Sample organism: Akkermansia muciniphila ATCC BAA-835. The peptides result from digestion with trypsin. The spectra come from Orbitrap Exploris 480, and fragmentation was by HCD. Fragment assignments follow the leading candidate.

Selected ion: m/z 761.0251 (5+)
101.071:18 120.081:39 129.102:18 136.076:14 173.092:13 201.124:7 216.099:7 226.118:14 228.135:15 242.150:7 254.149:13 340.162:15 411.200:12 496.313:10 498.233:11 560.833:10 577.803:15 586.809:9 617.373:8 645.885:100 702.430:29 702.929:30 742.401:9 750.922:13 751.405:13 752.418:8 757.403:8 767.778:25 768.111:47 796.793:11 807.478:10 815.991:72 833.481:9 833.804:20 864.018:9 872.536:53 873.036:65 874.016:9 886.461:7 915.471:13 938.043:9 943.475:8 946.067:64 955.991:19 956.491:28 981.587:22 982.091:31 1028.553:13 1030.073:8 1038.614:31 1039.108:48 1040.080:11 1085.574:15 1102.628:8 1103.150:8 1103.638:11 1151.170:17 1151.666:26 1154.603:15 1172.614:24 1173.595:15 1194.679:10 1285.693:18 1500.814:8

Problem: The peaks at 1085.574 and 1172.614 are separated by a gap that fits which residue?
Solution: A residue mass of 87.032, that of serine (S), matches the observed gap of 87.040.

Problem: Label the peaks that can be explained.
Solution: 496.313 y8++, 560.833 y9++, 617.373 y10++, 645.885 y11++, 702.430 y12++, 815.991 y14++, 872.536 y15++, 946.067 y16++, 981.587 y17++, 1038.614 y18++, 1102.628 y19++, 1151.170 y20++, 767.778 y20+++, 1194.679 y21++, 796.793 y21+++, 173.092 b2+, 915.471 b8+, 1028.553 b9+, 1085.574 b10+, 1172.614 b11+, 586.809 b11++, 1285.693 b12+, 955.991 b18++, 1103.638 y9-NH3+, 807.478 y14-NH3++, 864.018 y15-NH3++, 254.149 b3-H2O+, 1154.603 b11-H2O+, 577.803 b11-H2O++, 201.124 internal TV, 216.099 internal QS, 226.118 internal PQ, 228.135 internal VQ, 242.150 internal QL, 340.162 internal PQN, 411.200 internal PQNA, 101.071 imm. Q, 120.081 imm. F, 702.929 y12++ isotope, 768.111 y20+++ isotope, 873.036 y15++ isotope, 956.491 b18++ isotope, 982.091 y17++ isotope, 1039.108 y18++ isotope, 1151.666 y20++ isotope

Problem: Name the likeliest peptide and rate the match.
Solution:
1. ATVQLMRDLGSIQSPQNAFLLNLGLETLHLRVPR, probability 99%

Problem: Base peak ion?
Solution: The signal at m/z 645.885 corresponds to y11++, namely the last 11 residues (GLETLHLRVPR), charge 2+.

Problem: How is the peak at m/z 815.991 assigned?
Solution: The m/z 815.991 peak is y14++, meaning the last 14 residues (LNLGLETLHLRVPR), charge 2+.

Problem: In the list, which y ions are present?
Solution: y8, y9, y10, y11, y12, y14, y15, y16, y17, y18, y19, y20 and y21.

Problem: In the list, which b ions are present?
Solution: b2, b8, b9, b10, b11, b12 and b18.